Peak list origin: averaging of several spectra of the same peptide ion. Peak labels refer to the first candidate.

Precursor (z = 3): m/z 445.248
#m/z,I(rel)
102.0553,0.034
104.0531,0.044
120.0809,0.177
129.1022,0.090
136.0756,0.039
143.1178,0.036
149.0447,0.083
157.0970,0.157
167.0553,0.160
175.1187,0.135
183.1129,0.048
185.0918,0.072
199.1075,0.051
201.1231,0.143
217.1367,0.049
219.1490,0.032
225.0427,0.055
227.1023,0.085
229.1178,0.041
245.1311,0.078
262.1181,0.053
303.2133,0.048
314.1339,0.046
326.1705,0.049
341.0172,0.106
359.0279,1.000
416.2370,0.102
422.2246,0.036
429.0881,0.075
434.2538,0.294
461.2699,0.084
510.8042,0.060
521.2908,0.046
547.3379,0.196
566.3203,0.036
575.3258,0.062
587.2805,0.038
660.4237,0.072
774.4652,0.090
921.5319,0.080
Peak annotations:
y1 +R	175.1187
y2 +K	303.2133
y3 +M	434.2538
y4 +I	547.3379
y5 +L	660.4237
y6 +N	774.4652
y7 +F	921.5319
y7^2	461.2699
y8^2 +V	510.8042
y9^2 +E	575.3258
b2 +SP	185.0918
b3 +E	314.1339
y3-H2O	416.2370
y9-H2O^2	566.3203
a2	157.0970
internal PEV	326.1705
internal PEVFN	587.2805
immonium E	102.0553
immonium M	104.0531
immonium F	120.0809
Plausible peptides:
* SPEVFNLIMKR | 99%
Chemical formula: C60H100N16O16S | Share of listed intensity explained: 45% | Backbone bonds with an ion: 9 of 10

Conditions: Taxonomy: Escherichia coli. Which fragmentation method? HCD.